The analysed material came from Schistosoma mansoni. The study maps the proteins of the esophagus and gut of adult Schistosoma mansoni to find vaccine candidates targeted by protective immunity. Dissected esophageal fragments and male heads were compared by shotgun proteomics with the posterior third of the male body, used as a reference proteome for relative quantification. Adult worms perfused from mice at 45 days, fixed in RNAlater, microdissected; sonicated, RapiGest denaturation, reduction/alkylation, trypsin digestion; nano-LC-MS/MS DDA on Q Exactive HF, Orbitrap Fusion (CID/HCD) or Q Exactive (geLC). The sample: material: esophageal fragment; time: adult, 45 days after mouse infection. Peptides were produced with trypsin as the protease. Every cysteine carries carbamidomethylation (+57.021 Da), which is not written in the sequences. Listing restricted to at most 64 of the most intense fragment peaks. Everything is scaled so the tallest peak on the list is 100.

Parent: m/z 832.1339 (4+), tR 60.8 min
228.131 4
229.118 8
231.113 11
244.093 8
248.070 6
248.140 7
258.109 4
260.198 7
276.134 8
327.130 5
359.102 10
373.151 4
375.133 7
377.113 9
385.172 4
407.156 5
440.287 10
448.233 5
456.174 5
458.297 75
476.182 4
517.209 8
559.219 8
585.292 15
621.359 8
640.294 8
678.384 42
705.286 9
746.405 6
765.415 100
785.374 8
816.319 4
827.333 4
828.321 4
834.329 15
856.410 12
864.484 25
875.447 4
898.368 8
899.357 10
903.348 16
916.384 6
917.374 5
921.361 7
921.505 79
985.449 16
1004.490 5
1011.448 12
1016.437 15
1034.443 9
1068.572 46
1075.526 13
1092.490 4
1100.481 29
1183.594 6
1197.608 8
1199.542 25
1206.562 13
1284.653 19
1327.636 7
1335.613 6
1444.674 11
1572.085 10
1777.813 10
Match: QFNPDNEALINEYFSSEKVDEAAEHCLR (90%)
Error: +2.2 ppm; Share of listed intensity explained: 25%; Bonds covered: 12 of 27; From protein: Uncharacterized protein (A0A5K4F889); Organism: Schistosoma mansoni; Stretches of unproven order: Q1-F2, N3-A8, N11-Y13, F14-E17, A23-E24, C26-R28
Assigned peaks: 448.233 y3, 585.292 y4, 785.374 y6, 856.410 y7, 985.449 y8, 1100.481 y9, 1199.542 y10, 1327.636 y11, 1777.813 y15, 1092.490 y18++, 276.134 b2, 916.384 b8, 373.151 b3-NH3, 827.333 b7-H2O, 828.321 b7-NH3, 898.368 b8-H2O, 899.357 b8-NH3, 1011.448 b9-H2O, 248.140 a2, 327.130 internal NPD, 407.156 internal NEY, 456.174 internal PDNE, 640.294 internal PDNEAL